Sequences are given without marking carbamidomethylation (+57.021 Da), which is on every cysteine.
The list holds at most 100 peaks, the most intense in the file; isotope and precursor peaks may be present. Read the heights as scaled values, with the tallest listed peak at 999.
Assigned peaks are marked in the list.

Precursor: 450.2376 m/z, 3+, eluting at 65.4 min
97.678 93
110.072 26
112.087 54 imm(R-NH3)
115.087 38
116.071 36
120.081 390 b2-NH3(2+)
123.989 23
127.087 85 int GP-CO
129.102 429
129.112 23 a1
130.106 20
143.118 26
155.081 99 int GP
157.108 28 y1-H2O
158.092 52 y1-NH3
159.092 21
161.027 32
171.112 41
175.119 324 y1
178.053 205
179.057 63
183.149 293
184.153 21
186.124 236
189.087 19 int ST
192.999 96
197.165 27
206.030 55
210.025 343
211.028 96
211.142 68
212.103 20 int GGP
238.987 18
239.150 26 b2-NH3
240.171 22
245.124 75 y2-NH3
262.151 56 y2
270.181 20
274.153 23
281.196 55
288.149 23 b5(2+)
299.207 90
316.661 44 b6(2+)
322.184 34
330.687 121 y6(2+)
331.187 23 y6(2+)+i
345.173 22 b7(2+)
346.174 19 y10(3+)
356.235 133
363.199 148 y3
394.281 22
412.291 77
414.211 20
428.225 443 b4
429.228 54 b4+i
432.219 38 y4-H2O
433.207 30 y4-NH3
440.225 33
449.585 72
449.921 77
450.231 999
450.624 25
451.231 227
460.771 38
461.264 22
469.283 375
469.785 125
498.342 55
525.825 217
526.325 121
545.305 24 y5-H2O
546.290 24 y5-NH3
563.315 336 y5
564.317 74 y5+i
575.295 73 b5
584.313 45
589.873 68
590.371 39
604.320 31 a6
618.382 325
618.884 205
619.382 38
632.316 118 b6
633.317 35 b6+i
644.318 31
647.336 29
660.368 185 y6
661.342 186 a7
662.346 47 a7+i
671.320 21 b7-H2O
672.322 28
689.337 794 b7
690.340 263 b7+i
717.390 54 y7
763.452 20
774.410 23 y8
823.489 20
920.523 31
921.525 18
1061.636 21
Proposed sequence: RVGDFGGPISTSR
Match confidence: firm
Mods: none
Share of listed intensity explained: 42%
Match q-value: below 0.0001
Organism: Leishmania tarentolae
Order not fixed by the main ion series: R1-G3, I9-S10

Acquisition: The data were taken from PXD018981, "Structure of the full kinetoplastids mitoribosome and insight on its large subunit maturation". Organisms in this study: Leishmania tarentolae and Trypanosoma cruzi cruzi. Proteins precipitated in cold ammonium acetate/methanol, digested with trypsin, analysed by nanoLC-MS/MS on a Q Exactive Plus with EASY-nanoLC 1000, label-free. The peptides come from proteins digested with trypsin. These are HCD spectra.